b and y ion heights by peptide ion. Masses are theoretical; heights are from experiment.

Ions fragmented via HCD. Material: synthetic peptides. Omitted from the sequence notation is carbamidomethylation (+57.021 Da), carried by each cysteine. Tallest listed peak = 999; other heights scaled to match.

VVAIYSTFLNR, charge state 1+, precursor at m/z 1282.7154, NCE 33
175.119 699 y1
199.144 250 b2
270.181 999 b3
289.162 160 y2
383.265 400 b4
402.246 130 y3
546.329 210 b5
549.314 180 y4
650.362 100 y5
737.394 110 y6
881.477 80 b8
900.457 60 y7
1013.541 40 y8
1084.579 40 y9

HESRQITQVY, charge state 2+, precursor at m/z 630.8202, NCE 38
182.081 480 y1
267.109 579 b2
281.150 150 y2
319.654 340 b5++
354.141 20 b3
376.196 420 b6++
409.208 60 y3
426.720 549 b7++
490.749 999 b8++
510.242 180 b4
540.283 60 b9++
638.300 240 b5
751.398 230 y6
852.432 340 b7
907.500 30 y7
980.491 619 b8
994.532 410 y8
1079.559 50 b9
1123.574 370 y9

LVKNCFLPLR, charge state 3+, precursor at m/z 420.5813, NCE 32
175.119 270 y1
193.132 70 y3++
213.160 60 b2
288.203 60 y2
308.168 20 b5++
385.256 999 y3
455.298 20 b4
498.340 210 y4
524.292 110 y8++
573.826 30 y9++
615.328 70 b5
645.408 70 y5
762.397 40 b6
805.439 70 y6
919.482 170 y7

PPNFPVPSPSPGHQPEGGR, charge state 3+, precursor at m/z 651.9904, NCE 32
175.119 70 y1
195.113 20 b2
289.162 130 y3
309.156 120 b3
390.691 220 y7++
418.204 20 y4
419.202 50 y8++
456.224 250 b4
467.728 709 y9++
511.244 20 y10++
515.257 999 y5
553.277 60 b5
559.771 260 y11++
603.286 50 y12++
643.316 440 y6
651.813 649 y13++
656.328 140 b13++
701.347 50 y14++
720.357 120 b14++
749.873 150 y15++
780.375 90 y7
823.408 80 y16++
833.405 20 b16++
836.430 260 b8
837.396 210 y8
928.956 20 y18++
934.449 420 y9
1020.515 180 b10
1021.481 170 y10
1118.534 110 y11
1174.589 80 b12
1205.566 50 y12
1302.619 100 y13
1311.648 20 b13

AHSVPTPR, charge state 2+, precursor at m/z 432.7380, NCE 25
175.119 70 y1
209.103 749 b2
272.172 30 y2
296.135 140 b3
395.204 90 b4
397.219 290 y7++
470.272 549 y4
569.341 260 y5
656.373 999 y6

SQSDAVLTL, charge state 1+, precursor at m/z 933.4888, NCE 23
216.098 40 b2
233.150 30 y2
303.130 20 b3
346.234 20 y3
418.157 100 b4
445.302 50 y4
489.194 280 b5
516.339 30 y5
588.262 999 b6
701.346 859 b7
718.398 50 y7
802.394 679 b8

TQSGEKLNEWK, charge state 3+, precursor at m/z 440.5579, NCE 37
147.113 739 y1
230.114 420 b2
333.192 999 y2
409.232 130 y6++
462.235 160 y3
473.753 10 y7++
502.264 130 y8++
545.780 190 y9++
576.278 490 y4
689.362 509 y5
817.457 240 y6
946.499 40 y7
1003.521 50 y8
1090.553 20 y9

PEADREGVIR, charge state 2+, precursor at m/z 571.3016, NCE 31
175.119 719 y1
227.103 170 b2
288.203 40 y2
298.140 30 b3
365.222 829 y6++
413.167 80 b4
422.735 50 y7++
427.704 60 b8++
444.293 200 y4
458.254 999 y8++
484.246 60 b9++
522.775 70 y9++
569.268 60 b5
573.336 130 y5
698.310 100 b6
729.437 30 y6
755.332 20 b7
854.400 120 b8
967.484 270 b9

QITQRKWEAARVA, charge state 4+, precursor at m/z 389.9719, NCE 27
189.123 40 y2
343.198 80 b3
345.224 210 y3
381.209 120 b9+++
405.563 100 y10+++
416.262 589 y4
439.246 999 y11+++
471.269 40 b7++
476.941 160 y12+++
487.299 589 y5
543.812 100 y9++
607.841 120 y10++
616.341 270 y6
658.365 200 y11++
802.421 80 y7

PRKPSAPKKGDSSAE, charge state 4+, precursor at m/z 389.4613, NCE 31
148.060 999 y1
219.098 84 y2
240.158 42 b4++
254.161 147 b2
283.674 63 b5++
288.180 21 b8+++
319.193 494 b6++
367.719 32 b7++
382.256 137 b3
388.228 63 b11+++
417.239 137 b12+++
431.767 84 b8++
446.249 431 b13+++
469.928 273 b14+++
524.325 53 b10++
566.341 32 b5
581.838 168 b11++
625.354 137 b12++
637.378 337 b6
668.870 200 b13++
862.526 32 b8

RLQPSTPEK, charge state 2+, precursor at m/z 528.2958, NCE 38
147.113 480 y1
270.192 60 b2
276.155 170 y2
291.672 30 b5++
373.208 699 y3
398.251 500 b3
474.256 50 y4
495.304 20 b4
582.336 190 b5
658.341 100 y6
683.383 999 b6
780.436 10 b7
909.479 330 b8

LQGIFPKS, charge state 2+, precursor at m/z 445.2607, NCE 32
239.637 40 y4++
242.150 210 b2
299.171 180 b3
331.198 20 y3
388.719 20 y7++
478.266 999 y4
591.350 50 y5
648.372 170 y6
776.430 20 y7